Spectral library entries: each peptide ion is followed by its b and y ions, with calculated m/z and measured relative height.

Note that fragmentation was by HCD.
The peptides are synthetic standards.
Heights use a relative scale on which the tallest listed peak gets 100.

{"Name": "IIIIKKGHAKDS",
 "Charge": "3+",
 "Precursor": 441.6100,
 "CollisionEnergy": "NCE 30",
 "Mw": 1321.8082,
 "moz": [106.050,221.077,227.175,340.259,349.172,371.696,420.209,435.743,492.285,548.827,557.268,605.369,614.289,742.384,870.479,983.563],
 "relInt": [2,3,33,3,6,2,6,24,39,100,3,31,9,14,17,5],
 "label": ["y1","y2","b2","b3","y3","y7(2+)","y4","y8(2+)","y9(2+)","y10(2+)","y5","y11(2+)","y6","y7","y8","y9"]}

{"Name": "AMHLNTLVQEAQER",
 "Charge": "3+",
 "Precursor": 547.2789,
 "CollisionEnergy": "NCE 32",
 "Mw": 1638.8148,
 "moz": [175.119,252.132,304.162,334.663,340.144,391.205,432.220,453.228,503.257,567.271,569.290,632.300,668.318,760.358,781.403,859.427,880.471],
 "relInt": [23,4,15,4,18,3,17,14,56,22,3,69,52,100,34,34,16],
 "label": ["y1","y4(2+)","y2","b6(2+)","b3","b7(2+)","y3","b4","y4","b5","b10(2+)","y5","b6","y6","b7","y7","b8"]}

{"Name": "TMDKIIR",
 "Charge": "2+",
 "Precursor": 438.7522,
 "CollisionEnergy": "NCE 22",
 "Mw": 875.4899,
 "moz": [175.119,233.095,265.195,288.203,322.708,348.122,388.228,401.287,476.217,529.382,589.301,644.409,702.385,775.449],
 "relInt": [9,21,3,8,22,11,30,18,4,24,4,100,5,5],
 "label": ["y1","b2","y4(2+)","y2","y5(2+)","b3","y6(2+)","y3","b4","y4","b5","y5","b6","y6"]}

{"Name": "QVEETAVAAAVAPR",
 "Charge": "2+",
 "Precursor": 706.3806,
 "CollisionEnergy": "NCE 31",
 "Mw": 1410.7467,
 "moz": [175.119,228.134,272.172,343.209,357.177,442.277,486.219,513.314,584.352,655.389,658.304,754.457,757.373,825.494,899.447,926.542,1055.584,1184.627,1283.695],
 "relInt": [16,25,19,29,15,14,7,25,45,100,4,71,5,59,4,49,35,72,4],
 "label": ["y1","b2","y2","y3","b3","y4","b4","y5","y6","y7","b6","y8","b7","y9","b9","y10","y11","y12","y13"]}

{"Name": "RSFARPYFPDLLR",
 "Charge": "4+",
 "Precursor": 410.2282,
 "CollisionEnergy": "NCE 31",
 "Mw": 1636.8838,
 "moz": [175.119,244.140,288.203,307.187,309.677,358.204,391.209,401.287,439.735,462.246,513.269,516.314,613.367,619.309,715.400,878.463],
 "relInt": [22,1,22,21,10,9,2,42,100,2,68,46,37,31,1,2],
 "label": ["y1","b2","y2","y5(2+)","b5(2+)","b6(2+)","b3","y3","b7(2+)","b4","b8(2+)","y4","y5","b10(2+)","b6","b7"]}

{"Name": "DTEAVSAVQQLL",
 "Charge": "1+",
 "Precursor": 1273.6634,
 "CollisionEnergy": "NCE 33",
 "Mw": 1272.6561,
 "moz": [132.102,217.082,245.186,346.124,373.245,417.162,501.303,516.230,600.372,603.262,674.299,758.441,773.368,901.426,1029.485,1142.569],
 "relInt": [6,11,10,32,5,100,6,48,2,22,40,1,23,4,7,3],
 "label": ["y1","b2","y2","b3","y3","b4","y4","b5","y5","b6","b7","y7","b8","b9","b10","b11"]}

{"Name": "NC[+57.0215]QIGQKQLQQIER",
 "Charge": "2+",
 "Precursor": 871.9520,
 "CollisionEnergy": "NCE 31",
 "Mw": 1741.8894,
 "moz": [175.119,275.081,304.162,403.139,417.246,516.224,521.804,545.304,573.245,614.344,670.886,673.363,701.304,734.915,786.447,814.930,829.398,914.505,957.457,1042.600,1070.541,1170.659,1227.680,1340.765,1468.823],
 "relInt": [15,36,12,59,12,13,3,14,3,7,13,24,3,9,21,21,5,34,5,33,3,16,100,37,13],
 "label": ["y1","b2","y2","b3","y3","b4","y8(2+)","y4","b5","y10(2+)","y11(2+)","y5","b6","y12(2+)","y6","y13(2+)","b7","y7","b8","y8","b9","y9","y10","y11","y12"]}

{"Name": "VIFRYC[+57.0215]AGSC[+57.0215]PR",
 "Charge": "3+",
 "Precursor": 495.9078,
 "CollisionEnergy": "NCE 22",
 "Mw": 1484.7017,
 "moz": [213.160,519.234,563.748,576.256,637.282,647.293,693.824],
 "relInt": [9,2,2,4,100,3,15],
 "label": ["b2","y4","y9(2+)","y5","y10(2+)","y6","y11(2+)"]}

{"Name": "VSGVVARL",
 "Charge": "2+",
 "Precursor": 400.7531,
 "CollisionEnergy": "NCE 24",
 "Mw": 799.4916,
 "moz": [132.102,187.108,244.129,288.203,335.206,343.198,351.219,359.240,458.309,557.377,614.398,701.430],
 "relInt": [4,37,9,1,1,9,3,13,51,8,100,90],
 "label": ["y1","b2","b3","y2","b7(2+)","b4","y7(2+)","y3","y4","y5","y6","y7"]}

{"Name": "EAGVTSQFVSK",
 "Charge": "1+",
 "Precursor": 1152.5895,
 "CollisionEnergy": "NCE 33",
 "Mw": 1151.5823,
 "moz": [147.113,234.145,258.108,333.213,357.177,458.225,480.282,545.257,608.340,673.315,695.372,796.420,820.384,919.452,952.510,1023.547],
 "relInt": [6,44,25,41,32,25,100,22,44,43,68,69,76,17,25,14],
 "label": ["y1","y2","b3","y3","b4","b5","y4","b6","y5","b7","y6","y7","b8","b9","y9","y10"]}

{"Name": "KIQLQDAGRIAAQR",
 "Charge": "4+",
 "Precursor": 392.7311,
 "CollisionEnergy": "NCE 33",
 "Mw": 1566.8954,
 "moz": [175.119,185.626,242.186,303.178,357.722,370.245,374.215,375.224,386.233,421.751,445.252,479.265,483.329,543.294,558.336,726.414],
 "relInt": [30,2,7,5,2,35,12,2,37,93,17,100,14,14,12,2],
 "label": ["y1","b3(2+)","b2","y2","y6(2+)","b3","y3","b10(3+)","y7(2+)","y8(2+)","y4","y9(2+)","b4","y10(2+)","y5","b6"]}